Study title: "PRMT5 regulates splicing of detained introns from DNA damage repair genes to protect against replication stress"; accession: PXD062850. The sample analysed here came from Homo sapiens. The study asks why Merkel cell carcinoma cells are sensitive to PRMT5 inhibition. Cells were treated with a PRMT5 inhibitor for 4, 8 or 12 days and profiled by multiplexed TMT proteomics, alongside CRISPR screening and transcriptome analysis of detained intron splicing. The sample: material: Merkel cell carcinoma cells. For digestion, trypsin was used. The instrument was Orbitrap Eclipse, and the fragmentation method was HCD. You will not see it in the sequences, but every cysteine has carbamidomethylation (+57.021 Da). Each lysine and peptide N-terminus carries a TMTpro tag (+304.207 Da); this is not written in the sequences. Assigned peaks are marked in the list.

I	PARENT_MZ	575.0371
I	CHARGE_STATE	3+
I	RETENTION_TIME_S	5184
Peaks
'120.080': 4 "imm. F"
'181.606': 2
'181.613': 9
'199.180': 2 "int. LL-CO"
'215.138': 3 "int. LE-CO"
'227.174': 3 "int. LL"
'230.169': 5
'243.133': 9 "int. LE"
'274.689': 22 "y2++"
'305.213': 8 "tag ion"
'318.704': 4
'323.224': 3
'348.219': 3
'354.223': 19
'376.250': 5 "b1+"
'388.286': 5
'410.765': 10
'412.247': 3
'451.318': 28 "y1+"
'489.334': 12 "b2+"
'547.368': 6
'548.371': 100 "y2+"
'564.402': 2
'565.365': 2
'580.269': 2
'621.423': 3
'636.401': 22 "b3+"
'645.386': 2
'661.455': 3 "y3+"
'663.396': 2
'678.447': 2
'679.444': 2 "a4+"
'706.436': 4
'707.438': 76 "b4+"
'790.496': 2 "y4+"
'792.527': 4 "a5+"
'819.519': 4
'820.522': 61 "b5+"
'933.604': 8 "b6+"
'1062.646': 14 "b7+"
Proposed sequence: ALFALLEIPK
P(correct): 99%
Modified residues: only the fixed ones
Elemental formula: C71[13C]14H141N13[15N]4O19
Calculated monoisotopic mass: 1722.0941 Da
Error: -2.7 ppm
Intensity explained: 81%
Backbone bonds with an ion: 9 of 9
Protein match: Protein furry homolog-like (FRYL, O94915)
Observed mass: 1722.089 Da